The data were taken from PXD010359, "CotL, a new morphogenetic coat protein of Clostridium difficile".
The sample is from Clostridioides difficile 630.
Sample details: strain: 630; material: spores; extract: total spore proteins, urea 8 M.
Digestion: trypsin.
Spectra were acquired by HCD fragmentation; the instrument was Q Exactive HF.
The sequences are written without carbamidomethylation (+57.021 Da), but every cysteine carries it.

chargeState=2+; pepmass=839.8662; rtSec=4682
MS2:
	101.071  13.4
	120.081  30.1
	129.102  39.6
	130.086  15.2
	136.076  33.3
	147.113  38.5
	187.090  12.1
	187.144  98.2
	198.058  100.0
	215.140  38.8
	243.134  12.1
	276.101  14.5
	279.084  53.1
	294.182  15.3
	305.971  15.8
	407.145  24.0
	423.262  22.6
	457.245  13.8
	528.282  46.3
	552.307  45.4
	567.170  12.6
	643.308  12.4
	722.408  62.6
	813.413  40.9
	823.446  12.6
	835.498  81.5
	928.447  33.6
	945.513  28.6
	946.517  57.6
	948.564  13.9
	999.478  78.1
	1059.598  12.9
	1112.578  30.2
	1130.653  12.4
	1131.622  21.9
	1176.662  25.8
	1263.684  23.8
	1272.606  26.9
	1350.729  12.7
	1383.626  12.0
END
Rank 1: MM(ox)QCIADGLDAYFK
Match confidence: 0.50
Other possibilities: M(ox)MQCIADGLDAYFK (0.50)
Too few site-determining ions to place the modification firmly.
Source protein: N-acetylmuramoyl-L-alanine amidase (CD630_07840, Q189Y1)
Assigned peaks under the best match:
Q immonium 101.07
F immonium 120.08
y1-H2O 129.10
y1-NH3 130.09
Y immonium 136.08
y1 147.11
b2 279.08
y2 294.18
b3 407.15
y3 457.25
y4 528.28
b4 567.17
y5 643.31
y7 813.41
y8 928.45
y9 999.48
y11 1272.61
y12-NH3 1383.63